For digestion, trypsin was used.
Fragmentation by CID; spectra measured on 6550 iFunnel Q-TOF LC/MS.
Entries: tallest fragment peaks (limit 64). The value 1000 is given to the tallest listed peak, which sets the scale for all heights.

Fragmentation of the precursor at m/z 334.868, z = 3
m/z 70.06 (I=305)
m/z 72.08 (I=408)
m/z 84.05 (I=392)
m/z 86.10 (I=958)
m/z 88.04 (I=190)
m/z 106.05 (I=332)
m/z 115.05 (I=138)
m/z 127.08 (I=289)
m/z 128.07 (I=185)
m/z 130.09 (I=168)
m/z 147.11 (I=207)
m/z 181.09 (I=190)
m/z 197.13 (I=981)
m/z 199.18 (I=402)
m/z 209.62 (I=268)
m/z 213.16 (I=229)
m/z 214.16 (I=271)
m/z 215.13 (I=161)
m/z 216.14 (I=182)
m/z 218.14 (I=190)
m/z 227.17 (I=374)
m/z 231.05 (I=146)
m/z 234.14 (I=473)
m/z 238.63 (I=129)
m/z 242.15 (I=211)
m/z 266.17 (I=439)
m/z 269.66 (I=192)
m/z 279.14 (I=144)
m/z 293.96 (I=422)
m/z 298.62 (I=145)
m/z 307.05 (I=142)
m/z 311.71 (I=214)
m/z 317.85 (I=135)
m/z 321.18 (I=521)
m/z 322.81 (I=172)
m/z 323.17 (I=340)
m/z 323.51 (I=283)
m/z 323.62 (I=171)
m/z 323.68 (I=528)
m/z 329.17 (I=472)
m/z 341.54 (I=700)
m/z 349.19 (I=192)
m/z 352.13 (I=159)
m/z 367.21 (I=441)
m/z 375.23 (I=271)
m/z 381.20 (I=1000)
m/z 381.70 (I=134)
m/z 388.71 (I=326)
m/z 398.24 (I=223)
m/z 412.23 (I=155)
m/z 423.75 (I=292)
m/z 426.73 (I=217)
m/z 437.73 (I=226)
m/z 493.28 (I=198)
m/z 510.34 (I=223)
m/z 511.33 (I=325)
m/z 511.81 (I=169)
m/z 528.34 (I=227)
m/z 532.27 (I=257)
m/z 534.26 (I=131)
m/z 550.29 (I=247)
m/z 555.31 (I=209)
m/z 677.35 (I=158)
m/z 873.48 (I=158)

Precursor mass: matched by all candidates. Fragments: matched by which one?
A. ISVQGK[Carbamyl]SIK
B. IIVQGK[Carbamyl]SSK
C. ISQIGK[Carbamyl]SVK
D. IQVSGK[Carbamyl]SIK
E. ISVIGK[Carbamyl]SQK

Option B, IIVQGK[Carbamyl]SSK. Match counts for b and y ions: 1 for A, 7 for B, 1 for C, 2 for D and 1 for E.

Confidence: 90%
Peak assignments:
imm V	72.08
imm Q-NH3	84.05
imm L/I	86.10
y1	147.11
a2	199.18
y2-H2O	216.14
b2	227.17
y2	234.14
y3	321.18
y7++	388.71
internal-IVQG	398.24
b5	511.33
y5-NH3	532.27
y6	677.35